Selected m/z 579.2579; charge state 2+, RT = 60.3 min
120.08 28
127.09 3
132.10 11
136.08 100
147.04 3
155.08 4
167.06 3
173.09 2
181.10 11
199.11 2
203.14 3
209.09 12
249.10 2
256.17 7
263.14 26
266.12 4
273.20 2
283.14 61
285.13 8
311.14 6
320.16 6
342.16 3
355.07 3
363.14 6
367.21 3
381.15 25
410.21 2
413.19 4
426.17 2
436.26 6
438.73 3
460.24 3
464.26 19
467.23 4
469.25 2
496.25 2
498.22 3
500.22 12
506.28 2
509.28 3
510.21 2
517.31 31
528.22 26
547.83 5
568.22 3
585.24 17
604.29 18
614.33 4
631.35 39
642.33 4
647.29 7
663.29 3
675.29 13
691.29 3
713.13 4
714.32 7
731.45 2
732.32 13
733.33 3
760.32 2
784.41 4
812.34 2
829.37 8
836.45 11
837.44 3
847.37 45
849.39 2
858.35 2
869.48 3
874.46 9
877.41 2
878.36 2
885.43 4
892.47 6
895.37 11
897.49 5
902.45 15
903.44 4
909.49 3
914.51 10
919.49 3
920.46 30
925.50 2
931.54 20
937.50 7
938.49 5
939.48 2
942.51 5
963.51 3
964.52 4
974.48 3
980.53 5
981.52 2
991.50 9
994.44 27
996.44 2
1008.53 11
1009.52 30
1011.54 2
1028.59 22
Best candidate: YFDQHFGPF
P(correct): 99%
Also possible: none
PTMs: none; Theoretical neutral mass: 1156.4978 Da; Error: +3.0 ppm; Share of listed intensity explained: 39%; Bonds covered: 7 of 8; Species: Homo sapiens; Observed mass: 1156.501 Da; Order not shown by the fragments: P8-F9
Labelled peaks: 136.08 -> imm Y | 263.14 -> y2 | 283.14 -> a2 | 311.14 -> b2 | 320.16 -> y3 | 342.16 -> int. HFG | 381.15 -> int. DQH | 413.19 -> int. QHF | 426.17 -> b3 | 467.23 -> y4 | 528.22 -> int. FDQH | 604.29 -> y5 | 663.29 -> a5 | 691.29 -> b5 | 829.37 -> y7-H2O | 847.37 -> y7 | 878.36 -> b7-NH3 | 895.37 -> b7 | 994.44 -> y8

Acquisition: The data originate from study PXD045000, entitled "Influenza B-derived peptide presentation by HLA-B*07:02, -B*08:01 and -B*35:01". This sample is of Homo sapiens origin. The sample: strain: C1R.B*07:02; material: B-lymphoblastoid cells; genotype: transfected with HLA-B*07:02; treatment: uninfected; extract: HLA class I peptides immunopurified with W6/32 antibody; fraction: pool 7. Sample preparation did not include digestion with a protease. Data were collected on Q Exactive.